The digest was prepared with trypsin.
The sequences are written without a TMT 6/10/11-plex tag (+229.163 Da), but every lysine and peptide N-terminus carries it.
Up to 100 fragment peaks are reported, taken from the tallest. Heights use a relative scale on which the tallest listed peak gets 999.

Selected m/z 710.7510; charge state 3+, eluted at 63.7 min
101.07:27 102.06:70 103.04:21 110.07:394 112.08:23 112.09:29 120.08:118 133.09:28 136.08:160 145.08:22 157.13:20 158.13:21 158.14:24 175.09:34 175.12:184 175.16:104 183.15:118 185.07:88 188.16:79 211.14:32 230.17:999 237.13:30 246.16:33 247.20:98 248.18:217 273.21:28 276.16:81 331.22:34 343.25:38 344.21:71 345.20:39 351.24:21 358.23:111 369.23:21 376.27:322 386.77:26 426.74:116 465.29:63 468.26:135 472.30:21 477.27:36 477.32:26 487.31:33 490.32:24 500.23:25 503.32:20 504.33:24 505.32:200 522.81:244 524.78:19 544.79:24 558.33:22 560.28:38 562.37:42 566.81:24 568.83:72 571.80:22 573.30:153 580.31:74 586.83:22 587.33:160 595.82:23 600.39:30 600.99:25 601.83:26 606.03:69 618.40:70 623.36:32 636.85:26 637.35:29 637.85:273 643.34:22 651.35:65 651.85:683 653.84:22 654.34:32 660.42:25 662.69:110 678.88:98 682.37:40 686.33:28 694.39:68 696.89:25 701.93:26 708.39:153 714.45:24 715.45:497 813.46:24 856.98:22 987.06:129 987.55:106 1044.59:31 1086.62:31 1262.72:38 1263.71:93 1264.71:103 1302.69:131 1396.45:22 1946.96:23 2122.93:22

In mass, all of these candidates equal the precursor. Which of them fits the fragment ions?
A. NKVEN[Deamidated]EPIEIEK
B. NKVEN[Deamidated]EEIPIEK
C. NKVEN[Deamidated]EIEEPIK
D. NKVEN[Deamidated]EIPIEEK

B = NKVEN[Deamidated]EEIPIEK. Tally of matched b and y ions: 11 for A, 15 for B, 11 for C and 10 for D.

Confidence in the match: 99%
Annotation: imm. E = 102.06, cleaved tag = 230.17, b1 = 344.21, b2^2 = 351.24, y4^2 = 358.23, y1 = 376.27, b4^2 = 465.29, y2-H2O = 487.31, y2 = 505.32, b5^2 = 522.81, b6^2 = 587.33, y3-H2O = 600.39, y3 = 618.40, b7-NH3^2 = 643.34, b7^2 = 651.85, b8^2 = 708.39, y4 = 715.45, b10^2 = 813.46, y7 = 1086.62, b7 = 1302.69